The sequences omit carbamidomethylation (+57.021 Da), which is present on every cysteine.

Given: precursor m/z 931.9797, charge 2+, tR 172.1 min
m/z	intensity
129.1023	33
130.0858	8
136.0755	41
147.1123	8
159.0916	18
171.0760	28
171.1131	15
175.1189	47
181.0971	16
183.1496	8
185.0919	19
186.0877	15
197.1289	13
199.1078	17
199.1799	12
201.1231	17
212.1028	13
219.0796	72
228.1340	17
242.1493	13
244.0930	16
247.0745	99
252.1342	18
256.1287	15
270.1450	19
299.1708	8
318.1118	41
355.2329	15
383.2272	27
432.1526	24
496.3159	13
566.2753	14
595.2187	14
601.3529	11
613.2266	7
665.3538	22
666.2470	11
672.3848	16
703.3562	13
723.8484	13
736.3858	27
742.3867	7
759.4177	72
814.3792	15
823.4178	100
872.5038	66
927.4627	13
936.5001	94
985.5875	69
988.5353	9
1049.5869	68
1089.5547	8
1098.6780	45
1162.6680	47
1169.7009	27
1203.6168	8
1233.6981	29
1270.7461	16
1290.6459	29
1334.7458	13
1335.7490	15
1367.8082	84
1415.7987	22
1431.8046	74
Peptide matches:
  DMANPTALLLSAVM[Oxidation]MLR - 0.50
  DMANPTALLLSAVMM[Oxidation]LR - 0.45
Protein match: Isocitrate dehydrogenase [NAD] subunit alpha, mitochondrial (Idh3a, Q9D6R2)
Measured neutral mass: 1861.945 Da
Peak identities for the first candidate:
129.1023	33	unassigned
130.0858	8	unassigned
136.0755	41	unassigned
147.1123	8	unassigned
159.0916	18	unassigned
171.0760	28	unassigned
171.1131	15	internal AV
175.1189	47	y1
181.0971	16	internal PT-H2O
183.1496	8	unassigned
185.0919	19	unassigned
186.0877	15	internal AN
197.1289	13	unassigned
199.1078	17	internal PT
199.1799	12	unassigned
201.1231	17	internal LS
212.1028	13	internal NP
219.0796	72	a2
228.1340	17	unassigned
242.1493	13	unassigned
244.0930	16	unassigned
247.0745	99	b2
252.1342	18	internal PTA-H2O
256.1287	15	unassigned
270.1450	19	internal PTA
299.1708	8	unassigned
318.1118	41	b3
355.2329	15	unassigned
383.2272	27	internal PTAL
432.1526	24	b4
496.3159	13	internal PTALL
566.2753	14	y4
595.2187	14	unassigned
601.3529	11	y5-CH4SO
613.2266	7	b6-NH3
665.3538	22	y5
666.2470	11	unassigned
672.3848	16	y6-CH4SO
703.3562	13	unassigned
723.8484	13	unassigned
736.3858	27	y6
742.3867	7	unassigned
759.4177	72	y7-CH4SO
814.3792	15	b8
823.4178	100	y7
872.5038	66	y8-CH4SO
927.4627	13	b9
936.5001	94	y8
985.5875	69	y9-CH4SO
988.5353	9	unassigned
1049.5869	68	y9
1089.5547	8	unassigned
1098.6780	45	unassigned
1162.6680	47	y10
1169.7009	27	y11-CH4SO
1203.6168	8	unassigned
1233.6981	29	y11
1270.7461	16	y12-CH4SO
1290.6459	29	unassigned
1334.7458	13	y12
1335.7490	15	y12 isotope
1367.8082	84	y13-CH4SO
1415.7987	22	unassigned
1431.8046	74	y13

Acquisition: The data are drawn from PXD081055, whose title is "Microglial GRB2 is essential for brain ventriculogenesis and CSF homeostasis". Sample organism: Mus musculus. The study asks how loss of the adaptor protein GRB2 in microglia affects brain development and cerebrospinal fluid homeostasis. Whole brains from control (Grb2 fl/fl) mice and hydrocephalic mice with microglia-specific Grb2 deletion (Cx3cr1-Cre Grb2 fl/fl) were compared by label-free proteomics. Experimental condition: material: whole brain; genotype: wild type (Grb2 fl/fl control). Proteins were cut into peptides with trypsin. Acquisition details: instrument Q Exactive Plus, fragmentation HCD.